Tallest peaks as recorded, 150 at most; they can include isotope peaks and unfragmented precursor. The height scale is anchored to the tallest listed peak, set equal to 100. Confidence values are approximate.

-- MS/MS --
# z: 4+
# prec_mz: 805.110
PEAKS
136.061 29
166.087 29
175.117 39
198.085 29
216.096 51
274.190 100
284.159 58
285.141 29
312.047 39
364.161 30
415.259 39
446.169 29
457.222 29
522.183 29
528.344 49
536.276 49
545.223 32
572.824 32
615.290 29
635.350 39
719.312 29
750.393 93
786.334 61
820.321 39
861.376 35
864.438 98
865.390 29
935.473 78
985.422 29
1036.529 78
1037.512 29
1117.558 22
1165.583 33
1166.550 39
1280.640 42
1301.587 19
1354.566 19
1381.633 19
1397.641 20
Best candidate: SSEAGGSSSFASNNIYDYTNETANDVFDVR - uncertain, 60%
Fragment ions: 175.117 is y1, 274.190 is y2, 536.276 is y4, 635.350 is y5, 750.393 is y6, 864.438 is y7, 935.473 is y8, 1036.529 is y9

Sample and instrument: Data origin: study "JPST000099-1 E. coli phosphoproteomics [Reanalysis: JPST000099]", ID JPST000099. Taxon: Escherichia coli. Proteins were proteolysed with trypsin. Instrument for these spectra: TripleTOF 5600.